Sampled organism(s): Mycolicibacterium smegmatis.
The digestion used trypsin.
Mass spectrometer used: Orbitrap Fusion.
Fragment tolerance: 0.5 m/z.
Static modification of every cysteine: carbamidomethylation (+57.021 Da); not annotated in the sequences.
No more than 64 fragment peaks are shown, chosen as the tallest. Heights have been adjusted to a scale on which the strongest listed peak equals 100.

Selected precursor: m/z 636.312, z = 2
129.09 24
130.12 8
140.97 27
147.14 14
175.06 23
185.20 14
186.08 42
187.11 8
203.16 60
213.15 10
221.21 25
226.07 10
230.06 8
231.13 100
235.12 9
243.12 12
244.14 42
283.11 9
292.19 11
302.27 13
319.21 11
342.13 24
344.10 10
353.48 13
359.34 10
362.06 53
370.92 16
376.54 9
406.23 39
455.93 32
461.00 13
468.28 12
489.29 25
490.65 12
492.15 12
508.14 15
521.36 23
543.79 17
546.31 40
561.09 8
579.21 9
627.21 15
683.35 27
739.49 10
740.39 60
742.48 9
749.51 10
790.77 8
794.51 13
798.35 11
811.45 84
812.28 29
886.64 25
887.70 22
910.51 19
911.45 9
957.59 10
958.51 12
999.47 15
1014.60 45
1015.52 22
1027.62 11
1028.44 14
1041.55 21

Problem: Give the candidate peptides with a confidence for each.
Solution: TEMVAGHGGLSGR [0.99]

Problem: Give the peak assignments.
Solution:
ion	m/z
y1	175.06
y3	319.21
y5	489.29
y6	546.31
y7	683.35
y8	740.39
y8^2	370.92
y9	811.45
y9^2	406.23
y10	910.51
y10^2	455.93
y11	1041.55
b2	231.13
b3	362.06
b2-H2O	213.15
b3-H2O	344.10
a2	203.16
parent-H2O^2	627.21
y9+i	812.28
y10+i	911.45